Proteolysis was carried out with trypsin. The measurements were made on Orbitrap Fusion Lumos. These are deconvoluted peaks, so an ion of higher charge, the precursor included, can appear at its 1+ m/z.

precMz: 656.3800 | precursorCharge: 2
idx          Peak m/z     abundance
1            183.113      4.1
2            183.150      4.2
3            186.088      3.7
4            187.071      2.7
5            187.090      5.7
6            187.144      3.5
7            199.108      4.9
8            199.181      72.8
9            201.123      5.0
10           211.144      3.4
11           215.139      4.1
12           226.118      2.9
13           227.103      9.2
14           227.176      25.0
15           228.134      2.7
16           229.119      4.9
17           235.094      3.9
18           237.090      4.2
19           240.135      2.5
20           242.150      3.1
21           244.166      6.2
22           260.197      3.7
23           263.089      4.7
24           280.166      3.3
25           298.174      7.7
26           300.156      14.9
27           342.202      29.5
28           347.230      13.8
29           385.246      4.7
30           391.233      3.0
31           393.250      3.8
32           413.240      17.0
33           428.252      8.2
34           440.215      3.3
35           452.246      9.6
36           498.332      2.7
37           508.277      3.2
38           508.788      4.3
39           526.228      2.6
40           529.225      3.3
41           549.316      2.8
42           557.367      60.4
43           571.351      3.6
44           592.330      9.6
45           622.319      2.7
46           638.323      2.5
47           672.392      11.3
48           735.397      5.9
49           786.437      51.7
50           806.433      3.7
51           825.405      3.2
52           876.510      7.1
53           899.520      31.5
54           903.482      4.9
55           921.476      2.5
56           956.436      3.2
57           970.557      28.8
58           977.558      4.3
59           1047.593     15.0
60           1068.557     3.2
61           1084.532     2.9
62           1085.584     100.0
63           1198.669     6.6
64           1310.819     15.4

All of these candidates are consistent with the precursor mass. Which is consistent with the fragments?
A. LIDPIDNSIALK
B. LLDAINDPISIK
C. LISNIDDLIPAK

B, LLDAINDPISIK.

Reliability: secure, 99%
Labelled peaks:
int(IS-H2O) 183.11
int(PI-CO) 183.15
int(DA) 187.07
a2 199.18
int(IS) 201.12
int(PI) 211.14
b2 227.18
int(IN) 228.13
int(LD) 229.12
y2 260.20
int(PIS-H2O) 280.17
int(PIS) 298.17
int(LDA) 300.16
b3 342.20
y3 347.23
a4 385.25
b4 413.24
int(INDP) 440.22
y5 557.37
y6 672.39
y7 786.44
y8 899.52
y9 970.56
y10-NH3 1068.56
y10 1085.58
y11 1198.67